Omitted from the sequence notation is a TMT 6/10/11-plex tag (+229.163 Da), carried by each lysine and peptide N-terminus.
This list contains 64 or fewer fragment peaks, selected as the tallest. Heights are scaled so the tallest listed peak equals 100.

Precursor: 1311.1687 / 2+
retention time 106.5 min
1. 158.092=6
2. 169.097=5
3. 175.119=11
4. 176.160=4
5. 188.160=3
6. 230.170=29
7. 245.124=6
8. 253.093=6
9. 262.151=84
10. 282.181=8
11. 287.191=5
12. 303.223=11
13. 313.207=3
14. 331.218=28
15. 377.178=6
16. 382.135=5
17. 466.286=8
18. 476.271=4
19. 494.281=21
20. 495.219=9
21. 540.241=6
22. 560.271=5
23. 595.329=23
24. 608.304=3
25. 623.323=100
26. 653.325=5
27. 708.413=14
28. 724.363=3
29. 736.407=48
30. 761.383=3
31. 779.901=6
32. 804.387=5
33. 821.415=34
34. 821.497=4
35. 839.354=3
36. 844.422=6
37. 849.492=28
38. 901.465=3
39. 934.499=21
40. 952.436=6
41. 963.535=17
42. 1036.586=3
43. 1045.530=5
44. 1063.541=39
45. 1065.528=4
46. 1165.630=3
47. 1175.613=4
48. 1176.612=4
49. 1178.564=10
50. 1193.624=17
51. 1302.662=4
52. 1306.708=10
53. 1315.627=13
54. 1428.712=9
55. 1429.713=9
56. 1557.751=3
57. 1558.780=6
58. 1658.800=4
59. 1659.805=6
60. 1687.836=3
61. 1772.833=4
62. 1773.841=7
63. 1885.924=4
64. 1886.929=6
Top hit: TYEILNTELHDELPALYDSR
Chance of being right: 99%
Mods: only the fixed ones
Chemical formula: C114[13C]4H182N27[15N]O39
Calculated monoisotopic mass: 2620.3224 Da
Explained intensity: 95%
From protein: Amphiphysin (Amph, Q7KLE5)
Location: 181-200
Organism: Drosophila melanogaster
Observed mass: 2620.323 Da
Explained peaks: 158.092 [y1-NH3], 169.097 [int(PA)], 175.119 [y1], 230.170 [intact tag], 245.124 [y2-NH3], 253.093 [int(HD)], 262.151 [y2], 282.181 [int(LPA)], 303.223 [a1], 331.218 [b1], 377.178 [y3], 382.135 [int(HDE)], 466.286 [a2], 476.271 [b2-H2O], 494.281 [b2], 495.219 [int(ELHD)], 540.241 [y4], 560.271 [int(PALYD)], 595.329 [a3], 623.323 [b3], 653.325 [y5], 708.413 [a4], 724.363 [y6], 736.407 [b4], 779.901 [b11++], 804.387 [y7-NH3], 821.415 [y7], 821.497 [a5], 844.422 [b12++], 849.492 [b5], 934.499 [y8], 963.535 [b6], 1045.530 [y9-H2O], 1063.541 [y9], 1165.630 [a8], 1175.613 [b8-H2O], 1176.612 [b8-H2O M+1], 1178.564 [y10], 1193.624 [b8], 1302.662 [precursor-NH3++], 1306.708 [b9], 1315.627 [y11], 1428.712 [y12], 1429.713 [y12 M+1], 1557.751 [y13], 1558.780 [b11], 1658.800 [y14], 1659.805 [y14 M+1], 1687.836 [b12], 1772.833 [y15], 1773.841 [y15 M+1], 1885.924 [y16], 1886.929 [y16 M+1]

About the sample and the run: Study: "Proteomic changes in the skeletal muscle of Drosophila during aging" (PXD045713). Organism of origin: Drosophila melanogaster. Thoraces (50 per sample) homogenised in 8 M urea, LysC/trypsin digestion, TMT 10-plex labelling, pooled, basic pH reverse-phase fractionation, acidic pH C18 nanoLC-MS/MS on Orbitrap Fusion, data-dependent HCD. enzyme=trypsin. Data were collected with HCD fragmentation on Orbitrap Fusion.